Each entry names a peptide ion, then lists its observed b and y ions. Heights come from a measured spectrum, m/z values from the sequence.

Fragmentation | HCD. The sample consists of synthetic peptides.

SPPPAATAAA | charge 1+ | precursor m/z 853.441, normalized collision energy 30
(185.092, 28) [b2]|(282.145, 16) [b3]|(379.198, 6) [b4]|(450.235, 13) [b5]
(521.272, 25) [b6]|(572.304, 10) [y7]|(622.320, 10) [b7]|(669.357, 100) [y8]
(693.357, 16) [b8]|(764.394, 12) [b9]|(766.409, 23) [y9]

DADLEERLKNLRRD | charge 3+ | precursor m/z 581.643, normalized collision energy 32
(187.071, 92) [b2]|(280.169, 8) [y4^2]|(290.146, 15) [y2]|(302.098, 100) [b3]
(337.191, 8) [y5^2]|(401.238, 15) [y6^2]|(415.182, 8) [b4]|(457.780, 8) [y7^2]
(535.831, 23) [y8^2]|(600.352, 23) [y9^2]|(664.873, 15) [y10^2]|(721.415, 31) [y11^2]
(778.929, 23) [y12^2]

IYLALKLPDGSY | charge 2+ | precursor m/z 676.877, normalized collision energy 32
(182.081, 42) [y1]|(269.113, 8) [y2]|(277.155, 100) [b2]|(326.135, 1) [y3]
(390.239, 24) [b3]|(441.162, 1) [y4]|(461.276, 17) [b4]|(538.214, 57) [y5]
(574.360, 5) [b5]|(651.298, 20) [y6]|(702.455, 7) [b6]|(779.393, 22) [y7]
(815.539, 7) [b7]|(892.477, 26) [y8]|(963.515, 33) [y9]|(1076.599, 30) [y10]
(1084.640, 2) [b10]|(1171.672, 2) [b11]|(1239.662, 5) [y11]

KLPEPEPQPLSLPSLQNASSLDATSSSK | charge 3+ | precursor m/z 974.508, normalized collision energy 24
(147.113, 2) [y1]|(234.145, 4) [y2]|(242.186, 6) [b2]|(321.177, 4) [y3]
(408.209, 11) [y4]|(460.248, 3) [b8^2]|(468.282, 10) [b4]|(508.774, 6) [b9^2]
(509.257, 7) [y5]|(565.316, 6) [b10^2]|(580.294, 9) [y6]|(608.832, 15) [b11^2]
(648.307, 6) [y13^2]|(665.374, 20) [b12^2]|(694.377, 11) [b6]|(695.321, 14) [y7]
(704.849, 3) [y14^2]|(713.901, 5) [b13^2]|(757.417, 5) [b14^2]|(796.892, 100) [y16^2]
(808.405, 8) [y8]|(813.959, 11) [b15^2]|(853.434, 14) [y17^2]|(877.988, 18) [b16^2]
(895.437, 19) [y9]|(896.950, 1) [y18^2]|(919.488, 23) [b8]|(935.009, 11) [b17^2]
(970.528, 32) [b18^2]|(982.469, 51) [y10]|(1002.018, 12) [y20^2]|(1014.044, 4) [b19^2]
(1053.506, 26) [y11]|(1057.560, 1) [b20^2]|(1114.102, 2) [b21^2]|(1114.574, 8) [y22^2]
(1129.625, 8) [b10]|(1167.549, 36) [y12]|(1171.616, 3) [b22^2]|(1207.134, 1) [b23^2]
(1216.657, 9) [b11]|(1227.622, 5) [y24^2]|(1257.658, 2) [b24^2]|(1295.607, 19) [y13]
(1329.741, 53) [b12]|(1340.669, 4) [y26^2]|(1408.691, 4) [y14]|(1495.724, 5) [y15]
(1513.826, 3) [b14]|(1592.776, 34) [y16]|(1626.910, 5) [b15]|(1705.860, 1) [y17]
(1754.969, 1) [b16]|(1792.892, 3) [y18]